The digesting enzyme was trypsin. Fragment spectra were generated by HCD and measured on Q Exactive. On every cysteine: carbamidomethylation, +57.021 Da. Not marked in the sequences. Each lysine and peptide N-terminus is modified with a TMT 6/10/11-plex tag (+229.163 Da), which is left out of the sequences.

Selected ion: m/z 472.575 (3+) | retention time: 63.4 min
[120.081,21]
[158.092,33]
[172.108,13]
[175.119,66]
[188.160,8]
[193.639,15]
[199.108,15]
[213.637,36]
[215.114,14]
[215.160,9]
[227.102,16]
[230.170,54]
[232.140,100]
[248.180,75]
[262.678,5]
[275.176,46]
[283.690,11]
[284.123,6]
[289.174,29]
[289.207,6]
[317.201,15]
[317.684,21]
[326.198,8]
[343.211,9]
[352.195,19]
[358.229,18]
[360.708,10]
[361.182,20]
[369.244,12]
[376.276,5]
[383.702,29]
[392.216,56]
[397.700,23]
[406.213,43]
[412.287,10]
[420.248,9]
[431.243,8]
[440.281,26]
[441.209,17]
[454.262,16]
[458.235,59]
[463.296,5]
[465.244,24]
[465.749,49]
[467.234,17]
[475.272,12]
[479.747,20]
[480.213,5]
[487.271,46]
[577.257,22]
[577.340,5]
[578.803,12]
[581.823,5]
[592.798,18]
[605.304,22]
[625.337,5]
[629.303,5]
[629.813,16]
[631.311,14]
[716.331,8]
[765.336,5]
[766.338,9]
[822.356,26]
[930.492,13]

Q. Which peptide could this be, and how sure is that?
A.
  RAHGCFPEGR (confidence 0.99)

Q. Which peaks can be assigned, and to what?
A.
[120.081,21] imm F
[158.092,33] y1-NH3
[172.108,13] unknown
[175.119,66] y1
[188.160,8] unknown
[193.639,15] b1^2
[199.108,15] int. PE-CO
[213.637,36] unknown
[215.114,14] y2-NH3
[215.160,9] unknown
[227.102,16] int. PE
[230.170,54] cleaved tag
[232.140,100] y2
[248.180,75] unknown
[262.678,5] unknown
[275.176,46] unknown
[283.690,11] unknown
[284.123,6] int. PEG
[289.174,29] b3-NH3^2
[289.207,6] unknown
[317.201,15] unknown
[317.684,21] b4-NH3^2
[326.198,8] b4^2
[343.211,9] unknown
[352.195,19] unknown
[358.229,18] unknown
[360.708,10] unknown
[361.182,20] y3
[369.244,12] unknown
[376.276,5] unknown
[383.702,29] unknown
[392.216,56] unknown
[397.700,23] b5-NH3^2
[406.213,43] b5^2
[412.287,10] unknown
[420.248,9] unknown
[431.243,8] unknown
[440.281,26] b2-NH3
[441.209,17] y4-NH3
[454.262,16] unknown
[458.235,59] y4
[463.296,5] unknown
[465.244,24] unknown
[465.749,49] unknown
[467.234,17] unknown
[475.272,12] unknown
[479.747,20] b6^2
[480.213,5] y8^2
[487.271,46] unknown
[577.257,22] unknown
[577.340,5] b3-NH3
[578.803,12] unknown
[581.823,5] unknown
[592.798,18] b8^2
[605.304,22] y5
[625.337,5] unknown
[629.303,5] unknown
[629.813,16] unknown
[631.311,14] unknown
[716.331,8] unknown
[765.336,5] y6
[766.338,9] unknown
[822.356,26] y7
[930.492,13] unknown

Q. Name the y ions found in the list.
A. y1, y2, y3, y4, y5, y6, y7 and y8.

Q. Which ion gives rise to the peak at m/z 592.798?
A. m/z 592.798 = b8^2; the first 8 residues (RAHGCFPE), charge 2+.